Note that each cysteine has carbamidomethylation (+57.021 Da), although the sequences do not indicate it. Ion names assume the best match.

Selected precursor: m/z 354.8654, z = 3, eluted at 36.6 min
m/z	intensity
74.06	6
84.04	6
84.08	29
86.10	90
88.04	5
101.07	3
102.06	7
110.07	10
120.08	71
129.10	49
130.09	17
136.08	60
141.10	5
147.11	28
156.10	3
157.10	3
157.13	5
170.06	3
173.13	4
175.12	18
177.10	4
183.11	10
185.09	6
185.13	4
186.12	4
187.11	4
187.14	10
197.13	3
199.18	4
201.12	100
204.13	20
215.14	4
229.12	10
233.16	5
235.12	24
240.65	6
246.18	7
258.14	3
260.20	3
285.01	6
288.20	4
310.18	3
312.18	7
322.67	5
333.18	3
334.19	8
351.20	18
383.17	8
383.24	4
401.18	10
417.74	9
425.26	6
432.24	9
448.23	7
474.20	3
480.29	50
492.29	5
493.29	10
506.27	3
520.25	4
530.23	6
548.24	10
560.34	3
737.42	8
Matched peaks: 147.11 [y1 +K], 74.06 [y1++], 260.20 [y2 +I], 737.42 [y6], 417.74 [y7++ +P], 229.12 [b2 +LD], 129.10 [y1-H2O], 130.09 [y1-NH3], 201.12 [a2], 84.08 [immonium K-NH3], 86.10 [immonium L/I], 88.04 [immonium D], 120.08 [immonium F]
Peptide candidates: {"LDPSFDKIK": 0.55}

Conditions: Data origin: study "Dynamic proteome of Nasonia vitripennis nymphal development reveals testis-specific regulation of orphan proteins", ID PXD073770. Taxonomy: Nasonia vitripennis. Digestion protease: trypsin. The instrument was Q Exactive HF.